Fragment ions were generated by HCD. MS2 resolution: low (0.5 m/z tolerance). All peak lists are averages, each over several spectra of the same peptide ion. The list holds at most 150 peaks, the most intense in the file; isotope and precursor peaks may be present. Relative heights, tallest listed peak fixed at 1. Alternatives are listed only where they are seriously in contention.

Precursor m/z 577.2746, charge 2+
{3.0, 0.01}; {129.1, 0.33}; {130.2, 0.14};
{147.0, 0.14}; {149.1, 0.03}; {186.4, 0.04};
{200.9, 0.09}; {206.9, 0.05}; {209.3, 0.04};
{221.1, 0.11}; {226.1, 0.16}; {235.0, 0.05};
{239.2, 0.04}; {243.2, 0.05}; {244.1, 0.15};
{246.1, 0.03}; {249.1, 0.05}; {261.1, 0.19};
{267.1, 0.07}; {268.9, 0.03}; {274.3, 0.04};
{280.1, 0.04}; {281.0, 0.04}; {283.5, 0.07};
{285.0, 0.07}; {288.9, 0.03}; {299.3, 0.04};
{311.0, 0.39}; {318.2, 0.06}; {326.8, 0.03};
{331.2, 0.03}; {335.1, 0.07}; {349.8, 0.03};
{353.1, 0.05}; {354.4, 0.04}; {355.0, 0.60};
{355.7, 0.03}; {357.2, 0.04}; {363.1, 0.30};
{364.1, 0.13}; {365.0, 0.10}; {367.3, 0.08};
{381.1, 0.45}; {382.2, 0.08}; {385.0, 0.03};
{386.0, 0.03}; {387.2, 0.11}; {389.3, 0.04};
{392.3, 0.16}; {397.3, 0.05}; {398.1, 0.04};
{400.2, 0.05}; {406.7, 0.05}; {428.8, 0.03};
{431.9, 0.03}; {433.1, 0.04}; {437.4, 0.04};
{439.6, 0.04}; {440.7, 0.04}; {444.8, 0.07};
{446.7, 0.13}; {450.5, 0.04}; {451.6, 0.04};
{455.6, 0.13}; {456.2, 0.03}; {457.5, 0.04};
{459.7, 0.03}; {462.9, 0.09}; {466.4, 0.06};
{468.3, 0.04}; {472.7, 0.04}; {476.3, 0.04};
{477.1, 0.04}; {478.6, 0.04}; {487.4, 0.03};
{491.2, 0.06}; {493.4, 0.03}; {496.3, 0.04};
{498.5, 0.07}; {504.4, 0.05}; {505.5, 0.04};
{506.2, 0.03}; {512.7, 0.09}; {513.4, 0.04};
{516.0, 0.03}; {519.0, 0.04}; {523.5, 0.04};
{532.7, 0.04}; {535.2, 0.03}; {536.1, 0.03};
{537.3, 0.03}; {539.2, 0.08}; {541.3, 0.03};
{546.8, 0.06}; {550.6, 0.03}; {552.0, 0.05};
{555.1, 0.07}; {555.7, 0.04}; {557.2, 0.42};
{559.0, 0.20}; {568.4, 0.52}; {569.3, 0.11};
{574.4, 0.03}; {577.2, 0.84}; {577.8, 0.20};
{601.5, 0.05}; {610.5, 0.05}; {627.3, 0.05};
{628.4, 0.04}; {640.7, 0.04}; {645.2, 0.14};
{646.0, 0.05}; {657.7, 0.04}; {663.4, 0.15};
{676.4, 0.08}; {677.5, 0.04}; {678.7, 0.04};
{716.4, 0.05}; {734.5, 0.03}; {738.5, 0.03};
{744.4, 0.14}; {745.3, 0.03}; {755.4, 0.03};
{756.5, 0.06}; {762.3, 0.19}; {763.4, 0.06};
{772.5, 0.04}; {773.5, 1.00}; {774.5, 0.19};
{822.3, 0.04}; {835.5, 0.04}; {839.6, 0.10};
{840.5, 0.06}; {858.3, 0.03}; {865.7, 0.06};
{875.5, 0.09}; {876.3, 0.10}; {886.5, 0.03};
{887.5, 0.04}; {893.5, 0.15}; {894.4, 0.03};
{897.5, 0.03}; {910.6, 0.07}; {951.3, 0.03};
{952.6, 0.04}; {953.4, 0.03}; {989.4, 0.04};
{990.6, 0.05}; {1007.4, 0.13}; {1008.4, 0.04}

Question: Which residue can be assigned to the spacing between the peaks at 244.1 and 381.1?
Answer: The interval measures 137.0 and matches histidine (H), residue mass 137.1.

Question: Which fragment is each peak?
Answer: 147.0: y1 | 261.1: y2 | 392.3: y3 | 491.2: y4 | 676.4: y6 | 773.5: y7 | 387.2: y7++ | 512.7: y9++ | 244.1: b2 | 381.1: b3 | 535.2: b5 | 663.4: b6 | 762.3: b7 | 1007.4: b9 | 129.1: y1-H2O | 226.1: b2-H2O | 363.1: b3-H2O | 645.2: b6-H2O | 744.4: b7-H2O | 876.3: b8-NH3 | 989.4: b9-H2O | 353.1: a3 | 893.5: b8 or y8-NH3 | 568.4: precursor-H2O++ | 382.2: b3 13C | 677.5: y6 13C | 763.4: b7 13C | 774.5: y7 13C | 1008.4: b9 13C

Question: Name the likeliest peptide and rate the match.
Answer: ENHPGQVMNK (prob. 99%)

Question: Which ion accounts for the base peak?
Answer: Peak at m/z 773.5, assigned y7: the last 7 residues (PGQVMNK), charge 1+.

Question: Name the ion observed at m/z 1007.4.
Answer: Ion b9 is the peak at m/z 1007.4: the first 9 residues (ENHPGQVMN), charge 1+.

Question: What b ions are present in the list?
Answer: b2, b3, b5, b6, b7 and b9.